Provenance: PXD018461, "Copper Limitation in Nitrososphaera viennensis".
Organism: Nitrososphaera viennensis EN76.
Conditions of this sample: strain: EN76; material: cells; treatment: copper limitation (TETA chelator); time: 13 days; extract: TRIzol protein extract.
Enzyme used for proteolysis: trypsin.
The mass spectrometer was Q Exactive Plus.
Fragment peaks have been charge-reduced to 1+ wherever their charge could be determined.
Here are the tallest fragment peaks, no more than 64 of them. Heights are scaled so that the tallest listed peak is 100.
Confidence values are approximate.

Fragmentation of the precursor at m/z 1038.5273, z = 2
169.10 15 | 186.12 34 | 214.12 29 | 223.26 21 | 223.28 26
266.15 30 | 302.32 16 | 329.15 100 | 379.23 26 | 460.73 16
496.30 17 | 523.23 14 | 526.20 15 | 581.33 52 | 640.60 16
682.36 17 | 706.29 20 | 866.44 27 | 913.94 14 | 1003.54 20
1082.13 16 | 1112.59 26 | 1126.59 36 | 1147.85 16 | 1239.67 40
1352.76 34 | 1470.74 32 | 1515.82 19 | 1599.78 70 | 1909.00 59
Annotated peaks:
* 581.33 = y5
* 1126.59 = y10
* 1239.67 = y11
* 1352.76 = y12
* 1515.82 = y13
* 214.12 = b2
* 329.15 = b3
* 706.29 = b6-H2O
* 186.12 = a2
Plausible peptides: {"NVDMTYIIFNNAVYGLTK": "90%"}
Monoisotopic mass: 2075.0398 Da
Precursor error: +0.1 ppm
Backbone bonds with an ion: 7 of 17
Protein match: 2:oxoacid-ferredoxin oxidoreductase, beta subunit (NVIE_029490, A0A060HW13)
Location: 111-128
Species: Nitrososphaera viennensis
Precursor neutral mass: 2075.040 Da